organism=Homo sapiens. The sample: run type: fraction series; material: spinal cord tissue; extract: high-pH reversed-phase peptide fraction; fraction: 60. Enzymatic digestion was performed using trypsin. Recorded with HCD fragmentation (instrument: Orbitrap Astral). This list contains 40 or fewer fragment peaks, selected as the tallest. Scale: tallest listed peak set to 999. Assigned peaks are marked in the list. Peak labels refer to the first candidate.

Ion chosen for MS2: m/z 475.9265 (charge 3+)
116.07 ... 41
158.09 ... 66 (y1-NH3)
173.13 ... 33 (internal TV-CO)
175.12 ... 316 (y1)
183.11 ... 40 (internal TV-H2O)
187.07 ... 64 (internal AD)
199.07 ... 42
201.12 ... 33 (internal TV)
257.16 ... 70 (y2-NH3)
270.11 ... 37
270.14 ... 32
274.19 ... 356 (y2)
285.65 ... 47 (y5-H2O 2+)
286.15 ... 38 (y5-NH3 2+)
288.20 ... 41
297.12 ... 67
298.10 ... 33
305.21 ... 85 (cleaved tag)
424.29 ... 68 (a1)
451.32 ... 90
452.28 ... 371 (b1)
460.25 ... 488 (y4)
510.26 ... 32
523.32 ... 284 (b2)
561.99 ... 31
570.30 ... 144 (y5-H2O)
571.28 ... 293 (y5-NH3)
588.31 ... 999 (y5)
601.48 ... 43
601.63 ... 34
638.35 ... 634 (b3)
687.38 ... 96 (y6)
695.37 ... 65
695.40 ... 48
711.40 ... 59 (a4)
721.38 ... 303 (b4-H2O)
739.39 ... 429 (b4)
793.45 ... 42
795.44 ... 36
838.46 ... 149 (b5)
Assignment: [+304.2071]-FADTVQGEVR
How sure: high, 99%
Runners-up: none found
Modifications: a TMTpro tag on the N-terminus
Molecular formula: C56[13C]7H101N15[15N]2O20
Bond coverage: 8 of 9
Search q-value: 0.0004
From protein: Ketimine reductase mu-crystallin (CRYM, Q14894)
Position in protein: 177-186
Stretches of unproven order: G7-E8